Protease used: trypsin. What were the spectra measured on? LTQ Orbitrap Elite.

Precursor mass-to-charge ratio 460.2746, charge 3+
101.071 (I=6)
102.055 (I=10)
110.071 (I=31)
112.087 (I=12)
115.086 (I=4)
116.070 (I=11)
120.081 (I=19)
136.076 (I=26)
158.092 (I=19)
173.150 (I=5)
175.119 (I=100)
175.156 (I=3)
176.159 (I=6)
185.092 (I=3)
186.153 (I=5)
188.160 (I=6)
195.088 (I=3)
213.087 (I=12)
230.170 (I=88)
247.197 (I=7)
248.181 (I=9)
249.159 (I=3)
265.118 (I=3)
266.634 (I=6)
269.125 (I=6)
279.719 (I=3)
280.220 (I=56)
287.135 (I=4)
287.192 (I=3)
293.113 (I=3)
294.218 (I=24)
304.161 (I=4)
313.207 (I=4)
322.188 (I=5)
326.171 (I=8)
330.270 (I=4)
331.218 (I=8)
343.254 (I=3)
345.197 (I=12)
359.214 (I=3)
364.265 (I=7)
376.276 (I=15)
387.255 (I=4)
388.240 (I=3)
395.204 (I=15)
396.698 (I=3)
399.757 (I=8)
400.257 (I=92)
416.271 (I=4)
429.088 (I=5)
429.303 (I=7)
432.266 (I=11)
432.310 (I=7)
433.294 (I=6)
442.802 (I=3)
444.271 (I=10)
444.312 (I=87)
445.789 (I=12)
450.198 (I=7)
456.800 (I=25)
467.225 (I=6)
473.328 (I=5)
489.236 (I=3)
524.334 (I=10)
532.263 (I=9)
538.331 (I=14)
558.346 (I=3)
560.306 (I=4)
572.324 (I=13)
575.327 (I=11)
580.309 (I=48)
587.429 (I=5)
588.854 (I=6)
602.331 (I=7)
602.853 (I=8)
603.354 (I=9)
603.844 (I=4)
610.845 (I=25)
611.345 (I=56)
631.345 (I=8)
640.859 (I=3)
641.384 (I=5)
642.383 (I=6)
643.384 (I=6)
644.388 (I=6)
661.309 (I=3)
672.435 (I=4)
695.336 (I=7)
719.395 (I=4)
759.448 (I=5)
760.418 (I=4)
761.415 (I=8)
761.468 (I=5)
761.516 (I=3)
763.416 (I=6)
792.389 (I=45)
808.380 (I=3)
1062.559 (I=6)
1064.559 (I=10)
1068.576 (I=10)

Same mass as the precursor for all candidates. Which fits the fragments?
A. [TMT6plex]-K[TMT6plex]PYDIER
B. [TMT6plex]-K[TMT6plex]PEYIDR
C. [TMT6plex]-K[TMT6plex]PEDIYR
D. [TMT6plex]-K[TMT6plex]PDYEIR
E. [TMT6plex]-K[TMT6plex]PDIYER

E ([TMT6plex]-K[TMT6plex]PDIYER).

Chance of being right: 99%
Fragment matches:
imm(E): 102.06
imm(R-17): 112.09
imm(Y): 136.08
y1-17: 158.09
y1: 175.12
tag ion: 230.17
y2-17: 287.14
b1^2: 294.22
y2: 304.16
int. PDI: 326.17
y6^2: 396.70
b3^2: 400.26
y3-17: 450.20
b4^2: 456.80
y3: 467.23
int. PDIY: 489.24
b5^2: 538.33
y4: 580.31
b1: 587.43
b6^2: 602.85
b6^2 13C: 603.35
y5: 695.34
y6: 792.39